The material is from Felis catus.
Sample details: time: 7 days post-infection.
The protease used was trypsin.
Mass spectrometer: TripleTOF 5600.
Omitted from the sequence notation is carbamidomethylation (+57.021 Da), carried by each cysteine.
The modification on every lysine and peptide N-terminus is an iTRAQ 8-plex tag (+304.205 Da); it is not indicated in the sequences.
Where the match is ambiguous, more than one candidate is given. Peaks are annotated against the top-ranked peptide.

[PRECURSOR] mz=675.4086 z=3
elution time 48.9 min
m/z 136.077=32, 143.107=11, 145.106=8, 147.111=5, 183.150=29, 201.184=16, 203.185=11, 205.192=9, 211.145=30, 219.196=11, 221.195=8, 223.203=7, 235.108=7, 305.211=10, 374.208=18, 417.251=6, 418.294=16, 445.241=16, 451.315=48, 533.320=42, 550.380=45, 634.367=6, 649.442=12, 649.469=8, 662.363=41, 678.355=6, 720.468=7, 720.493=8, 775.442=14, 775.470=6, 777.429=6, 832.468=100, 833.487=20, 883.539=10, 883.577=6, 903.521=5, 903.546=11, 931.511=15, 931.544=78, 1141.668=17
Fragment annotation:
| m/z | ion |
|---|---|
| 136.08 | imm Y |
| 211.15 | int(PL) |
| 235.11 | int(YA) |
| 305.21 | whole tag |
| 374.21 | int(PLY) |
| 418.29 | b1 |
| 445.24 | int(PLYA) |
| 451.32 | y1 |
| 533.32 | b2 |
| 550.38 | y2 |
| 634.37 | a3 |
| 649.44 | y3 |
| 662.36 | b3 |
| 720.49 | y4 |
| 775.44 | b4 |
| 832.47 | b5 |
| 883.54 | y5 |
| 931.54 | b6 |
| 1141.67 | b8 |
Candidate: LDELGVPLYAVVK
Conf.: very high, 99%
Other possibilities: none in contention
Calculated monoisotopic mass: 2023.2179 Da | Mass error: -6.9 ppm | Intensity explained: 72% | Cleavages seen: 11 of 12 | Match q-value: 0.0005 | Protein: Peroxiredoxin-like 2A (PRXL2A, A0ABI7Z931) | Protein's organism: Felis catus